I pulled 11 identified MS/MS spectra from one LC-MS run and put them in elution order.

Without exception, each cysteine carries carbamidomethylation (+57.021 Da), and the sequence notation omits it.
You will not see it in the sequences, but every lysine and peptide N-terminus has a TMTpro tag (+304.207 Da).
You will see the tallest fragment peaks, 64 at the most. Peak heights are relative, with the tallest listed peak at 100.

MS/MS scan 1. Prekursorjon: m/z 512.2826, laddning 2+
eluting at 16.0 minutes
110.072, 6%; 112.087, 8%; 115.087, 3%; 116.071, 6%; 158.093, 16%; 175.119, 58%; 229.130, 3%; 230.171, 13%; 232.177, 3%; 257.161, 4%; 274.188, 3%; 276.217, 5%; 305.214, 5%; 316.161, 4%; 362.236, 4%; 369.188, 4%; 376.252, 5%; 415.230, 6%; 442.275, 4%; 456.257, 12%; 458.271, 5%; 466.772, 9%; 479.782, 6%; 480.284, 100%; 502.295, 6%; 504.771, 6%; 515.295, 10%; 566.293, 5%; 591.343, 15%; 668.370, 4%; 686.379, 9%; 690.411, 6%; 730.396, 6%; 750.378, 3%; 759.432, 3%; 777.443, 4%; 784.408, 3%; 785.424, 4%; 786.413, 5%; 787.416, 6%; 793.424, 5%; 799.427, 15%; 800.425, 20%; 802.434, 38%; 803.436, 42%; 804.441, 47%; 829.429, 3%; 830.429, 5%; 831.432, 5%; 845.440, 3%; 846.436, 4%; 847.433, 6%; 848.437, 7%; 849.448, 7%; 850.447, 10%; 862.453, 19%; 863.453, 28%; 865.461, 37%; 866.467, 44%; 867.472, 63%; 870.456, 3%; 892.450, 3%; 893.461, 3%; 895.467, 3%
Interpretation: GM[Oxidation]GPSVR (high)
Precursor mass error: +0.3 ppm
Explained intensity: 31%
From protein: Ketol-acid reductoisomerase, chloroplastic (At3g58610, Q05758)
Protein's organism: Arabidopsis thaliana
Residues the ladder does not order: P4-S5
Peak labels: 480.284: precursor-CH4SO++, 175.119: y(1), 158.093: y(1)-NH3, 515.295: y(5), 686.379: b(5)-CH4SO, 112.087: imm R-NH3, 849.448: b(6), 502.295: b(3)-CH4SO, 831.432: b(6)-H2O, 458.271: y(4), 566.293: b(3), 305.214: whole tag, 362.236: b(1), 257.161: y(2)-NH3, 750.378: b(5), 274.188: y(2)

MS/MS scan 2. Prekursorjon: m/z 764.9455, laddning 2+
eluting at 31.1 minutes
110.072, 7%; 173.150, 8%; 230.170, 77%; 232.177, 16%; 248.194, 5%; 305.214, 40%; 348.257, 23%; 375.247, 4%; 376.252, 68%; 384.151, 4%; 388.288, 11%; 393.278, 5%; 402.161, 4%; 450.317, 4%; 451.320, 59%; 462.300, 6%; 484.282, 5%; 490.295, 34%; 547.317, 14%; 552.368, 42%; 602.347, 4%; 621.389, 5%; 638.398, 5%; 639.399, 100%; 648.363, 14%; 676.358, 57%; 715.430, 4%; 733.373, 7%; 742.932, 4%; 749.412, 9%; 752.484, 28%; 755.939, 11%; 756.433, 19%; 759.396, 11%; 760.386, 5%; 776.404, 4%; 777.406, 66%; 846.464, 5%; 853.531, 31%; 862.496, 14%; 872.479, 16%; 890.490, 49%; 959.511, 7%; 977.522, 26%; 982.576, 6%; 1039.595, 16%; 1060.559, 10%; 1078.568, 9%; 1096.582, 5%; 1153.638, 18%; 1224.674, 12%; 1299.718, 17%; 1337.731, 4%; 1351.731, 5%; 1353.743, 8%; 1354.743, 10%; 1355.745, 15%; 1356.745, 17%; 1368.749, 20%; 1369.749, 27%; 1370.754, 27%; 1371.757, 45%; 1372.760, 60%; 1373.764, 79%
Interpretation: ANGETISTK (high)
Precursor mass error: +0.7 ppm
Explained intensity: 61%
From protein: Large ribosomal subunit protein eL21z/eL21y (RPL21A, Q43291)
Protein's organism: Arabidopsis thaliana
Residues the ladder does not order: none
Peak labels: 639.399: y(3), 376.252: b(1), 777.406: b(5), 451.320: y(1), 676.358: b(4), 890.490: b(6), 552.368: y(2), 305.214: whole tag, 490.295: b(2), 853.531: y(5), 752.484: y(4), 977.522: b(7), 348.257: a(1), 756.433: precursor-NH3++, 1153.638: y(8), 872.479: b(6)-H2O, 1039.595: y(7), 648.363: a(4), 547.317: b(3), 862.496: a(6), 755.939: precursor-H2O++, 759.396: b(5)-H2O, 1060.559: b(8)-H2O, 1078.568: b(8), 749.412: a(5), 959.511: b(7)-H2O, 982.576: y(6), 462.300: a(2), 621.389: y(3)-H2O, 760.386: b(5)-NH3, 402.161: int(NGET)

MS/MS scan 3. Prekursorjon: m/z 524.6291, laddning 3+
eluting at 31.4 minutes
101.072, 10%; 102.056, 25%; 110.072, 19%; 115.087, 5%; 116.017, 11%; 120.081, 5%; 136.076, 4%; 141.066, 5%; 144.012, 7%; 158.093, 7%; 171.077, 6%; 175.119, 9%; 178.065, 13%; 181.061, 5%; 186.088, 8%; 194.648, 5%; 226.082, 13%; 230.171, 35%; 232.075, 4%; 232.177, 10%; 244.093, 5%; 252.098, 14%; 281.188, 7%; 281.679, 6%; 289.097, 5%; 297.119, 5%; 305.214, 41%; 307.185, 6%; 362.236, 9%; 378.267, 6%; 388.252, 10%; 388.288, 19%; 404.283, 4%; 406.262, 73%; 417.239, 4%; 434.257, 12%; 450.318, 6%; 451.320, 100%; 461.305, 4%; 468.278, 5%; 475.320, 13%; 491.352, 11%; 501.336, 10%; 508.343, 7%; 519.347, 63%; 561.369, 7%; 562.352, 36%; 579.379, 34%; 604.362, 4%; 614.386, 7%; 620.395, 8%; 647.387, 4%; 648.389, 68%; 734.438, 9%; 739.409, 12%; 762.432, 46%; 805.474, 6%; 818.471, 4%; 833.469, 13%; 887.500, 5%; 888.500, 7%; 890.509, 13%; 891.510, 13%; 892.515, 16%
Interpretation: TIENACQK (high)
Precursor mass error: +1.3 ppm
Explained intensity: 65%
Residues the ladder does not order: none
Peak labels: 451.320: y(1), 406.262: b(1), 648.389: b(3), 519.347: b(2), 762.432: b(4), 305.214: whole tag, 562.352: y(2)-NH3, 579.379: y(2), 102.056: imm E, 226.082: int(EN-H2O), 833.469: b(5), 739.409: y(3), 491.352: a(2), 501.336: b(2)-H2O, 101.072: imm Q, 734.438: a(4), 620.395: a(3), 186.088: int(NA), 561.369: y(2)-H2O, 158.093: int(NA-CO), 281.679: y(2)-NH3++, 378.267: a(1), 805.474: a(5), 244.093: int(EN), 289.097: int(CQ), 232.075: int(AC)

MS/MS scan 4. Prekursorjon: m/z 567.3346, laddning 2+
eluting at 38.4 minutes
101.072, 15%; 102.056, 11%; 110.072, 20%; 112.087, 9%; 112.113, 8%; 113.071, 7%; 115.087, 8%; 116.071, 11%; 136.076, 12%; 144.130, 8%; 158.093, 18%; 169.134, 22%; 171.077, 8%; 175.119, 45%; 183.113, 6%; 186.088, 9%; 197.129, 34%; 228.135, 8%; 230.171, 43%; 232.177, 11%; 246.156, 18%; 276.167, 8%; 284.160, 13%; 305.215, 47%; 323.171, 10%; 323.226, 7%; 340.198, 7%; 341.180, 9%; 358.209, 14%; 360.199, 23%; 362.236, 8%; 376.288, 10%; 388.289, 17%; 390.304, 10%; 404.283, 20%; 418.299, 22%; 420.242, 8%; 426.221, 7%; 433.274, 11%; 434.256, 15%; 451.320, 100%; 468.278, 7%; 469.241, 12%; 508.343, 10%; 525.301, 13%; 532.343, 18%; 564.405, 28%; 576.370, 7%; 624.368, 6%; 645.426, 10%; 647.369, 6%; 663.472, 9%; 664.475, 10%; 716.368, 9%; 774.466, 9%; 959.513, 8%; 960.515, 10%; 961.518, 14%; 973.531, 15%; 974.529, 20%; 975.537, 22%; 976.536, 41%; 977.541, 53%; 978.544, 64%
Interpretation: INLEQGR (fairly high)
Precursor mass error: +1.9 ppm
Explained intensity: 23%
Residues the ladder does not order: Q5-G6
Peak labels: 305.215: whole tag, 175.119: y(1), 360.199: y(3), 418.299: b(1), 532.343: b(2), 158.093: y(1)-NH3, 101.072: imm Q, 102.056: imm E, 390.304: a(1), 645.426: b(3), 112.087: imm R-NH3, 774.466: b(4), 716.368: y(6)

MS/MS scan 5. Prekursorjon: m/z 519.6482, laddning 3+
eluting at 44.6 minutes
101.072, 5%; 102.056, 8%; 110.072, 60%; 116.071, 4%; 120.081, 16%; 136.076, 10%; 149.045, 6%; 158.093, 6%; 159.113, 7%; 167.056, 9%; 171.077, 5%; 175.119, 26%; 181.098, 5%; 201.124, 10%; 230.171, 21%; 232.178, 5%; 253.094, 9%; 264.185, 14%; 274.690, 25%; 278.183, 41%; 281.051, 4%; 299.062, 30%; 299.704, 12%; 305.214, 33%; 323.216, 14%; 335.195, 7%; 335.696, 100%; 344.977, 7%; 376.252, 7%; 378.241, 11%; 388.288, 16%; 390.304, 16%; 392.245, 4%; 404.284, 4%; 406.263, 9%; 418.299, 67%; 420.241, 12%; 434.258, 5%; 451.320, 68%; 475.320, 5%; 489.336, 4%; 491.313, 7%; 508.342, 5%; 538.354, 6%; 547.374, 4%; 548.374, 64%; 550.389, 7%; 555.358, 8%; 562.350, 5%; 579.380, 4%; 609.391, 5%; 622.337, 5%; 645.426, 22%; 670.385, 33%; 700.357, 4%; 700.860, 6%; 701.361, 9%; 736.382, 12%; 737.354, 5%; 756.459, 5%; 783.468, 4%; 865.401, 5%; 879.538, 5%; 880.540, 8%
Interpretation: LHDIEPPK (high)
Precursor mass error: +0.5 ppm
Explained intensity: 60%
Residues the ladder does not order: none
Peak labels: 335.696: b(3)++, 451.320: y(1), 418.299: b(1), 548.374: y(2), 110.072: imm H, 278.183: b(2)++, 670.385: b(3), 305.214: whole tag, 274.690: y(2)++, 645.426: y(3), 390.304: a(1), 323.216: y(3)++, 253.094: int(HD), 102.056: imm E, 555.358: b(2), 756.459: y(4)-H2O, 783.468: b(4)

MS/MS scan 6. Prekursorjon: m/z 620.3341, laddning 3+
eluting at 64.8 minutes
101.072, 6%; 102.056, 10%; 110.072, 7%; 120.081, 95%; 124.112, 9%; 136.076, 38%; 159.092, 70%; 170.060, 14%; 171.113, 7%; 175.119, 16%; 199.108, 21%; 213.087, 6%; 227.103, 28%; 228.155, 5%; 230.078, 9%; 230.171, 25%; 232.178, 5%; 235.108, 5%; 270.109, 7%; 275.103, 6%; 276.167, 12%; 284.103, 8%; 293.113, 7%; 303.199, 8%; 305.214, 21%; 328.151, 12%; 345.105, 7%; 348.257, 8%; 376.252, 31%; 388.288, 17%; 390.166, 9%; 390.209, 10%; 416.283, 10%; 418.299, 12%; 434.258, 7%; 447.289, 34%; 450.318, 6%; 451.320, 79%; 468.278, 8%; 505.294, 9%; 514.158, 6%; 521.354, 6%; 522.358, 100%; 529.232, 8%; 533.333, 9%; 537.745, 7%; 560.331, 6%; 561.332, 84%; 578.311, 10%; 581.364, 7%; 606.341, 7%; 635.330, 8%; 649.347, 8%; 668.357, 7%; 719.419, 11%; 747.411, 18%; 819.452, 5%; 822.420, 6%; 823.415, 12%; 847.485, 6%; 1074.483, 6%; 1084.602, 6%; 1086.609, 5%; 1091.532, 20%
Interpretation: AANWNDDFVAK (high)
Precursor mass error: -3.5 ppm
Explained intensity: 55%
Residues the ladder does not order: N5-V9
Peak labels: 522.358: y(2), 120.081: imm F, 561.332: b(3), 451.320: y(1), 159.092: imm W, 447.289: b(2), 376.252: b(1), 305.214: whole tag, 747.411: b(4), 719.419: a(4), 230.078: int(ND), 533.333: a(3), 348.257: a(1), 171.113: int(VA), 345.105: int(NDD), 1074.483: b(7)-NH3

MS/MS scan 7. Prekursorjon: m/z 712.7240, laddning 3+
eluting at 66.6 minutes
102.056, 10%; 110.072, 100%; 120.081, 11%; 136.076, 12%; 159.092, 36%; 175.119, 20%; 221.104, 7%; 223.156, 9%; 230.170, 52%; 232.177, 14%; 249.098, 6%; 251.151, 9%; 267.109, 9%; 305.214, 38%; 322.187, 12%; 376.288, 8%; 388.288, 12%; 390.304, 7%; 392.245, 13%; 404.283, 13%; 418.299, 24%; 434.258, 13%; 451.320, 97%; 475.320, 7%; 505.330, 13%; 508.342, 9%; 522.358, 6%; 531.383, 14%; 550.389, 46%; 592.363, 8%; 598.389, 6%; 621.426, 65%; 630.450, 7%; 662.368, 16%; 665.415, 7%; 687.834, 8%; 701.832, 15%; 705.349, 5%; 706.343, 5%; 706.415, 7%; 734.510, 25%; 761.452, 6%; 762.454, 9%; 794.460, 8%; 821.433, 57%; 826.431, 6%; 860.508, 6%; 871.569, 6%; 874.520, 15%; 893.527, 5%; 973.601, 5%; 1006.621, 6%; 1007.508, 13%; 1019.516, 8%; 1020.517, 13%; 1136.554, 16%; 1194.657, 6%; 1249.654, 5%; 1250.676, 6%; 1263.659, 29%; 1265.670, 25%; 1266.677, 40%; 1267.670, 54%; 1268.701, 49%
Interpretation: SLSNDWEEHLAVK (high)
Precursor mass error: -0.3 ppm
Explained intensity: 50%
Residues the ladder does not order: N4-D5
Peak labels: 110.072: imm H, 451.320: y(1), 621.426: y(3), 821.433: b(5), 550.389: y(2), 305.214: whole tag, 159.092: imm W, 734.510: y(4), 1136.554: b(7), 701.832: b(9)++, 392.245: b(1), 1007.508: b(6), 505.330: b(2), 322.187: int(HLA), 102.056: imm E, 223.156: int(HL-CO), 251.151: int(HL), 267.109: int(EH), 592.363: b(3), 249.098: int(EH-H2O), 871.569: y(5)

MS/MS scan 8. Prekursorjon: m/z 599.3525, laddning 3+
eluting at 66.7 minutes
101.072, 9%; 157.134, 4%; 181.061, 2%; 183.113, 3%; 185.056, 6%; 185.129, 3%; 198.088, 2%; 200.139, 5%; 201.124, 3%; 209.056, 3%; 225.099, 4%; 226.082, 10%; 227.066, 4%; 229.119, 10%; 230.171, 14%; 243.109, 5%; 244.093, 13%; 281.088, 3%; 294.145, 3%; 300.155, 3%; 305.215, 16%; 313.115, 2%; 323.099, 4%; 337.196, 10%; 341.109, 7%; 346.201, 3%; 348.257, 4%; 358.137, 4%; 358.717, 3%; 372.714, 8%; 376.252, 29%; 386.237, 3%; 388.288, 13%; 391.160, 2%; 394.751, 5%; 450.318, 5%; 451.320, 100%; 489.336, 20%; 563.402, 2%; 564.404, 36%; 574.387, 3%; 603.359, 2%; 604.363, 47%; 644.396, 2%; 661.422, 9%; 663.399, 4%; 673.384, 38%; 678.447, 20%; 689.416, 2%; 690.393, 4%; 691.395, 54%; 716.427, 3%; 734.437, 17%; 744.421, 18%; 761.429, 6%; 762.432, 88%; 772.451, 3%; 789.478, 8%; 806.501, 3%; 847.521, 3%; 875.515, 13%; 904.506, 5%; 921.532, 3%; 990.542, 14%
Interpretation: ALDSALDQNLK (high)
Precursor mass error: +1.1 ppm
Explained intensity: 80%
Residues the ladder does not order: none
Peak labels: 451.320: y(1), 762.432: b(5), 691.395: b(4), 604.363: b(3), 673.384: b(4)-H2O, 564.404: y(2), 376.252: b(1), 678.447: y(3), 489.336: b(2), 744.421: b(5)-H2O, 734.437: a(5), 305.215: whole tag, 990.542: b(7), 244.093: int(DQ), 875.515: b(6), 229.119: int(LD), 101.072: imm Q, 661.422: y(3)-NH3, 789.478: y(4)-NH3, 904.506: y(5)-NH3, 243.109: int(QN), 358.137: int(DQN), 157.134: int(AL-CO), 663.399: a(4), 348.257: a(1), 201.124: int(LD-CO), 806.501: y(4), 300.155: int(ALD), 185.129: int(AL), 921.532: y(5), 847.521: a(6)

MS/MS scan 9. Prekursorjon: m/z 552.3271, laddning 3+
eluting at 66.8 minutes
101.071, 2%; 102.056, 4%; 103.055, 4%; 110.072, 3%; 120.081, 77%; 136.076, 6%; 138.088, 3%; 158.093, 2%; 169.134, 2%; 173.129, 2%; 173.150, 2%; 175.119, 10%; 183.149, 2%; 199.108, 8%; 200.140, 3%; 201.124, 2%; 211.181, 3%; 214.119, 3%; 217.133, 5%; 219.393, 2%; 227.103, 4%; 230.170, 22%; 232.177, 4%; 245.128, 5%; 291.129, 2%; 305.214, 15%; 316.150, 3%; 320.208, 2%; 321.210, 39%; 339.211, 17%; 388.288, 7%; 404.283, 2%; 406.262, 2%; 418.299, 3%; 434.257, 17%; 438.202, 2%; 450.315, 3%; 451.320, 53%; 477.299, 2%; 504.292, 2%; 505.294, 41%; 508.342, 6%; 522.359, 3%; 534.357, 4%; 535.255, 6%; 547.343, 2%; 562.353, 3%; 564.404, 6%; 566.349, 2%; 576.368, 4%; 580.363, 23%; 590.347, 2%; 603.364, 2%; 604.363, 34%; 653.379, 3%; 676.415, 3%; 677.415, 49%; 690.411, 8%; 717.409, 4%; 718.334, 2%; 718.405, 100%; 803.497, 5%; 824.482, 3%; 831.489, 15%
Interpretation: EAVNIFPEK (high)
Precursor mass error: +0.5 ppm
Explained intensity: 73%
Residues the ladder does not order: none
Peak labels: 718.405: b(4), 120.081: imm F, 451.320: y(1), 677.415: y(3), 505.294: b(2), 604.363: b(3), 580.363: y(2), 339.211: y(3)++, 434.257: b(1), 831.489: b(5), 305.214: whole tag, 690.411: a(4), 199.108: int(PE-CO), 245.128: int(FP), 803.497: a(5), 217.133: int(FP-CO), 576.368: a(3), 102.056: imm E, 227.103: int(PE), 824.482: y(4), 562.353: y(2)-H2O, 214.119: int(VN), 406.262: a(1), 477.299: a(2)

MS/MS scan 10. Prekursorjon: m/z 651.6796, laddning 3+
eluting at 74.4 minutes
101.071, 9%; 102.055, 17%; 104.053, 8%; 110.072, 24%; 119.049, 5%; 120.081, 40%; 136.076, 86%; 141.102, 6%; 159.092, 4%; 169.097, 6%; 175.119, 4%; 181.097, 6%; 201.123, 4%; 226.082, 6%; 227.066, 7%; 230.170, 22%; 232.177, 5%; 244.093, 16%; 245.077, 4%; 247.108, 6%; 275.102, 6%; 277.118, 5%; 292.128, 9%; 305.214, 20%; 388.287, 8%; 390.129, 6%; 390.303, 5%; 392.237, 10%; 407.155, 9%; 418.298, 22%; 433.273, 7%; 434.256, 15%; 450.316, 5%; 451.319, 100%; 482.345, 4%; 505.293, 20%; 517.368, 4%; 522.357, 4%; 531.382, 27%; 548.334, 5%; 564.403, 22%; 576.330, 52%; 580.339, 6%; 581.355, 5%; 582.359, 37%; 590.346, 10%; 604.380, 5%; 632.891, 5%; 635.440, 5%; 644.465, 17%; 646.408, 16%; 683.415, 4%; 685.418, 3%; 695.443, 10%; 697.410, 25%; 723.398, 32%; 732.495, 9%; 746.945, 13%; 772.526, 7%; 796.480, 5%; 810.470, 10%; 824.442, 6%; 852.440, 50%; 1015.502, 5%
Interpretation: EAAFEYQDLMK (high)
Precursor mass error: -2.1 ppm
Explained intensity: 60%
Residues the ladder does not order: none
Peak labels: 451.319: y(1), 136.076: imm Y, 576.330: b(3), 852.440: b(5), 120.081: imm F, 582.359: y(2), 723.398: b(4), 305.214: whole tag, 505.293: b(2), 102.055: imm E, 244.093: int(QD), 434.256: b(1), 810.470: y(4), 695.443: y(3), 101.071: imm Q, 407.155: int(YQD), 292.128: int(YQ), 104.053: imm M, 824.442: a(5), 548.334: a(3), 277.118: int(FE), 1015.502: b(6)

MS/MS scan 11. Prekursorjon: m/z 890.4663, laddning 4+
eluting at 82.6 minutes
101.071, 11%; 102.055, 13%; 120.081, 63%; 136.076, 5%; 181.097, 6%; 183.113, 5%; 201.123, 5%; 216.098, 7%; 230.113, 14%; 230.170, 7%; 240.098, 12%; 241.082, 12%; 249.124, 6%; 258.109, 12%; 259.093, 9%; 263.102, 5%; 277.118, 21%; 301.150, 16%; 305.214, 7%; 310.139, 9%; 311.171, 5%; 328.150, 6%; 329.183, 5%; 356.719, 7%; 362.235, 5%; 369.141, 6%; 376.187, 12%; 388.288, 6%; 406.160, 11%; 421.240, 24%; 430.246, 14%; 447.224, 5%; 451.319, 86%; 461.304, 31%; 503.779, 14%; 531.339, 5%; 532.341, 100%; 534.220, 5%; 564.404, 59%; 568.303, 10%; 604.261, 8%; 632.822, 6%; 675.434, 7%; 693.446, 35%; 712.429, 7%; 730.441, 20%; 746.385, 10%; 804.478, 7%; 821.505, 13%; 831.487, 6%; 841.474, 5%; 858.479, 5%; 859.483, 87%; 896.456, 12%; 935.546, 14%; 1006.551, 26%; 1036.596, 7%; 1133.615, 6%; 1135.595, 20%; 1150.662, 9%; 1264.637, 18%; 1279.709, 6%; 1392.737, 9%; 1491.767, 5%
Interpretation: GVAPTEFEEQVTQALFDLENTNQELK (high)
Precursor mass error: -0.7 ppm
Explained intensity: 84%
From protein: Small ribosomal subunit protein eS7y (RPS7B, Q9M885)
Protein's organism: Arabidopsis thaliana
Residues the ladder does not order: P4-T5, Q10-V11, T12-N20
Peak labels: 532.341: b(3), 859.483: b(6), 451.319: y(1), 120.081: imm F, 564.404: y(2), 693.446: y(3), 461.304: b(2), 1006.551: b(7), 277.118: int(EF), 730.441: b(5), 1135.595: b(8), 1264.637: b(9), 301.150: int(TQA), 935.546: y(5), 230.113: int(TQ), 102.055: imm E, 821.505: y(4), 240.098: int(EQ-H2O), 376.187: int(LFD), 241.082: int(EE-H2O), 258.109: int(EQ), 406.160: int(EFE), 101.071: imm Q, 259.093: int(EE), 310.139: int(PTE-H2O), 604.261: int(PTEFE), 1036.596: y(6), 712.429: b(5)-H2O, 804.478: y(4)-NH3, 675.434: y(3)-H2O, 305.214: whole tag, 216.098: int(NT), 1133.615: y(7)-NH3, 831.487: a(6), 249.124: int(EF-CO), 328.150: int(PTE), 362.235: b(1), 263.102: int(FD), 311.171: int(QVT-H2O), 183.113: int(VT-H2O), 447.224: int(ALFD), 201.123: int(VT), 1491.767: b(11), 841.474: b(6)-H2O, 534.220: int(FEEQ), 329.183: int(QVT)

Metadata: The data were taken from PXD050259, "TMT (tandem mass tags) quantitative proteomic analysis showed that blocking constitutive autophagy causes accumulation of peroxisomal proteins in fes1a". Organism of origin: Arabidopsis thaliana. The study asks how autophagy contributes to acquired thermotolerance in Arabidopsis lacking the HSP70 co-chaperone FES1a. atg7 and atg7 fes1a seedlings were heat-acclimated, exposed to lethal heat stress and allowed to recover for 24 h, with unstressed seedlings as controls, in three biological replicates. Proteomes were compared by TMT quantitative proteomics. Nine-day-old seedlings were lysed in SDT buffer, digested with trypsin by FASP, and 100 µg peptides per sample were TMT-labelled. The pooled peptides were fractionated and analysed by LC-MS/MS on a Q Exactive HF. Recorded for this sample: material: seedlings; medium: MS solid medium. Proteolysis: trypsin. Spectra from Q Exactive HF, fragmentation method HCD.